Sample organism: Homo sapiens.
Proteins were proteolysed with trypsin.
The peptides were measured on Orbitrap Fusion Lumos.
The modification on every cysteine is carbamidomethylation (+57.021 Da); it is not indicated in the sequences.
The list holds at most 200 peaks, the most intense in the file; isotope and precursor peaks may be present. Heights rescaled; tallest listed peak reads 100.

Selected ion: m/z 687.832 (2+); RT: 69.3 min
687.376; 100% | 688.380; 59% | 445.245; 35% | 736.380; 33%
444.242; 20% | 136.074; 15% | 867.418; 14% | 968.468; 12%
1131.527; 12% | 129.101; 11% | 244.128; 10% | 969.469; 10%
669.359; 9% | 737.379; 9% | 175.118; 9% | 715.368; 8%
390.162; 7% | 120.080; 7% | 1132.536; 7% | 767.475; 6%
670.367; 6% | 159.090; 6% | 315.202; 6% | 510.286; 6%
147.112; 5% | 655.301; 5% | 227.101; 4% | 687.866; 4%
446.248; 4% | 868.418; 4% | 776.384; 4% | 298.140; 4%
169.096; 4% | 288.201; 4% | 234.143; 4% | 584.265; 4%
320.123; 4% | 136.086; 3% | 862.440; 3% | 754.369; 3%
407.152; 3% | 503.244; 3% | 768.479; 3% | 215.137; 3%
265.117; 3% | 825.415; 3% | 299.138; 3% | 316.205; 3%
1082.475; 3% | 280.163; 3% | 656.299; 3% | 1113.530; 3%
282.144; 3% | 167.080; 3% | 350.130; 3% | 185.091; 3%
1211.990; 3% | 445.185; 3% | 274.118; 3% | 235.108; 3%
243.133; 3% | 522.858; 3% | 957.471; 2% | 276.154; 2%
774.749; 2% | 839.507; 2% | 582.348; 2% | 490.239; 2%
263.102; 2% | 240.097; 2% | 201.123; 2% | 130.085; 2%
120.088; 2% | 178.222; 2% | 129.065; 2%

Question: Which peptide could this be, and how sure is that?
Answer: SGVYTMPEYLSK
Assignment confidence: near certain
Other contenders: none in contention

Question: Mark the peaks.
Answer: 129.101 y1-H2O, 130.085 y1-NH3, 136.074 Imm-Y, 147.112 y1, 234.143 y2, 244.128 b3, 390.162 int(PEY), 503.244 int(PEYL), 510.286 y4, 736.380 y6, 737.379 y6 isotope, 867.418 y7, 868.418 y7 isotope, 968.468 y8, 969.469 y8 isotope, 1131.527 y9, 1132.536 y9 isotope

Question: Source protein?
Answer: Sodium/myo-inositol cotransporter (SLC5A3, P53794), residues 104 to 115.

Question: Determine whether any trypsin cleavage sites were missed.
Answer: Missed sites: 0.

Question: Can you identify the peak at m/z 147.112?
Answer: That peak, m/z 147.112, is y1: the last residue (K), charge 1+.